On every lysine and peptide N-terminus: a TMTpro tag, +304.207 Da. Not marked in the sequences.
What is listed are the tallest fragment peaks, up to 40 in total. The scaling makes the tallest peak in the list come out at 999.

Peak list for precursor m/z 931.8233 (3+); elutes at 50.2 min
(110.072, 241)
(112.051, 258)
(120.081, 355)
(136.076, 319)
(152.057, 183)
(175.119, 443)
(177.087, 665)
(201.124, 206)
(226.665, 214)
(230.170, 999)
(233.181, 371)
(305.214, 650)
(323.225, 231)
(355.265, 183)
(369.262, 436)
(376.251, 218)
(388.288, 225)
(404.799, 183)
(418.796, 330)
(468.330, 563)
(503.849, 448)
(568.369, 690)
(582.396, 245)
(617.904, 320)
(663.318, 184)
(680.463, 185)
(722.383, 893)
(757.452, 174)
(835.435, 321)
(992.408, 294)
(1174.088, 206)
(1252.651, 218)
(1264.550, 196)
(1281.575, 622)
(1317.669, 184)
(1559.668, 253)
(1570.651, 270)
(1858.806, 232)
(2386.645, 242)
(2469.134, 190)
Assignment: KVVAEVYDQERFDNSDLSA
How sure: 0.99
Modifications: only the fixed ones
Chemical formula: C110[13C]14H195N27[15N]4O41
Theoretical neutral mass: 2792.4478 Da
Precursor error: +0.1 ppm
Bond coverage: 9 of 18
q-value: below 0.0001
Protein match: Poly(U)-binding-splicing factor PUF60 (PUF60, Q9UHX1)
Position in protein: 541-559
Taxon: Homo sapiens
Residues whose order the peaks leave open: Y7-D8, Q9-D16, S18-A19
Peak annotations:
120.08 → immonium F
136.08 → immonium Y
177.09 → y2
201.12 → internal-LS
305.21 → intact tag
369.26 → b1(2+)
418.80 → b2(2+)
468.33 → b3(2+)
503.85 → b4(2+)
568.37 → b5(2+)
617.90 → b6(2+)
1252.65 → b16(2+)
1264.55 → y11-NH3
1281.58 → y11
1559.67 → y13
1858.81 → y16

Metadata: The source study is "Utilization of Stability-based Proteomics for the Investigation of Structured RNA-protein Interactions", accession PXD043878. Sample from Homo sapiens. Sample details: strain: LNCaP; material: nuclear lysate. The peptides come from proteins digested with trypsin. The measurements used Orbitrap Exploris 480 as the mass spectrometer and HCD for fragmentation.